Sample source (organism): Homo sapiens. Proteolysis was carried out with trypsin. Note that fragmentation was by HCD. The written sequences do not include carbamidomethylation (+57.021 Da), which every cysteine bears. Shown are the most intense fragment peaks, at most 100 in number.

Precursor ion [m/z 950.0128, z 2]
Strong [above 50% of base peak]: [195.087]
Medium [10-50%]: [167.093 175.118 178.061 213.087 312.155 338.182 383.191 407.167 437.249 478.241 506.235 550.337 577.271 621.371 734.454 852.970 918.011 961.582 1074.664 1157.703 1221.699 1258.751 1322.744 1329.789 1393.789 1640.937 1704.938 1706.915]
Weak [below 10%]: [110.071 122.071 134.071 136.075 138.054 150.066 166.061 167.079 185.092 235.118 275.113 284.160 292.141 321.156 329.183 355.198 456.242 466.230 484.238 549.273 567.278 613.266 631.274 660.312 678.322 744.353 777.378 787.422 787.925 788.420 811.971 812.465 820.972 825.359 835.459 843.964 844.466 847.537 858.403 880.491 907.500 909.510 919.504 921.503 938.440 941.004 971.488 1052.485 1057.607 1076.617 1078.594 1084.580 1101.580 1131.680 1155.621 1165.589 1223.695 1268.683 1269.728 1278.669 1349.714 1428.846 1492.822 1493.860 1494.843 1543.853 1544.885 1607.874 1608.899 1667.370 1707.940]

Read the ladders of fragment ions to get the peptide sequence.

Precursor neutral mass is 1898.011 Da (m/z 950.0128, charge state 2+).

y ladder as read from the C-terminus, with water plus a proton (19.018) as the base:
y1 175.118: +156.100 = R
y2 338.182: +163.064 = Y
y3 437.249: +99.067 = V
y4 550.337: +113.088 = L/I
y5 621.371: +71.034 = A
y6 734.454: +113.083 = L/I
y7 847.537: +113.083 = L/I
y8 961.582: +114.045 = N
y9 1074.664: +113.082 = L/I
y10 1221.699: +147.035 = M(+15.99)
y11 1322.744: +101.045 = T
y12 1393.789: +71.045 = A
y14 1607.874: +214.085 = maybe D + V; order not shown
y15 1704.938: +97.064 = P
Final y -> MH+: 194.08 = maybe G + H; order not shown

b ladder as read from the N-terminus, with a proton (1.007) as the base:
b2 195.087: +194.080 = maybe G + H; order not shown
b3 292.141: +97.054 = P
b4 407.167: +115.026 = D
b5 506.235: +99.068 = V
b6 577.271: +71.036 = A
b7 678.322: +101.051 = T
b8 825.359: +147.037 = M(+15.99)
b9 938.440: +113.081 = L/I
b10 1052.485: +114.045 = N

Result: <194.080>PDVATM[Oxidation]LNLLALVYR, incomplete where a mass is shown. Any L could be I.

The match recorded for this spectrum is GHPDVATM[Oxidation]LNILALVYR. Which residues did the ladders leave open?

GH accounts for the 194.080 gap (calc. 194.080).
Whole peptide: calculated 1898.008 Da, measured 1898.011.

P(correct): 0.99
Marked peaks:
110.071 immonium H
136.075 immonium Y
167.093 a2
175.118 y1
185.092 int. PD-CO
195.087 b2
213.087 int. PD
235.118 int. HP
292.141 b3
312.155 int. PDV
321.156 y2-NH3
338.182 y2
383.191 int. PDVA
407.167 b4
437.249 y3
478.241 a5
484.238 int. PDVAT
506.235 b5
550.337 y4
577.271 b6
621.371 y5
631.274 int. PDVATM[Oxidation]
660.312 b7-H2O
678.322 b7
734.454 y6
820.972 y15-CH4SO++
825.359 b8
843.964 y15-H2O++
844.466 y15-NH3++
847.537 y7
852.970 y15++
918.011 parent-CH4SO++
921.503 y16++
938.440 b9
941.004 parent-H2O++
961.582 y8
1052.485 b10
1074.664 y9
1157.703 y10-CH4SO
1221.699 y10
1258.751 y11-CH4SO
1322.744 y11
1329.789 y12-CH4SO
1393.789 y12
1607.874 y14
1640.937 y15-CH4SO
1704.938 y15